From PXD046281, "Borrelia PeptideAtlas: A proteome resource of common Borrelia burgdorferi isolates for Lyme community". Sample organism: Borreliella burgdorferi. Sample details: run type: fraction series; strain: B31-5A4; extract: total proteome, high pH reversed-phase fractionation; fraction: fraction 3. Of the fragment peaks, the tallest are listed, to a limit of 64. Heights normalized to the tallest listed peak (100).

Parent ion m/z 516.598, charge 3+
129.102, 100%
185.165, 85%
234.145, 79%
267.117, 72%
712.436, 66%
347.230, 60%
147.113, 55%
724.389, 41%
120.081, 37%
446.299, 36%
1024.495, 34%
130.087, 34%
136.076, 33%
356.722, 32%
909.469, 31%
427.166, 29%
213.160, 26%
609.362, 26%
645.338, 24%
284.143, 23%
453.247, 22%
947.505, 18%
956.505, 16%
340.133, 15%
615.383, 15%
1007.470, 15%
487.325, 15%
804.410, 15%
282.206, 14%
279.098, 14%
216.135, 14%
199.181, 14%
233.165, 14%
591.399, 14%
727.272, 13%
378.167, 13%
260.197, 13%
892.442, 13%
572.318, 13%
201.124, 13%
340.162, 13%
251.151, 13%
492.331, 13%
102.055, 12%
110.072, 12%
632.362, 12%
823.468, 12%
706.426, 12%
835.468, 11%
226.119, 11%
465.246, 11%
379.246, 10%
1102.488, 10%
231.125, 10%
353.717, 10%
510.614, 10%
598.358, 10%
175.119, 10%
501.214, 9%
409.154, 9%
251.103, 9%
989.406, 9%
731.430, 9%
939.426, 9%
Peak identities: none
Ranking: unassigned
Measured neutral mass: 1546.772 Da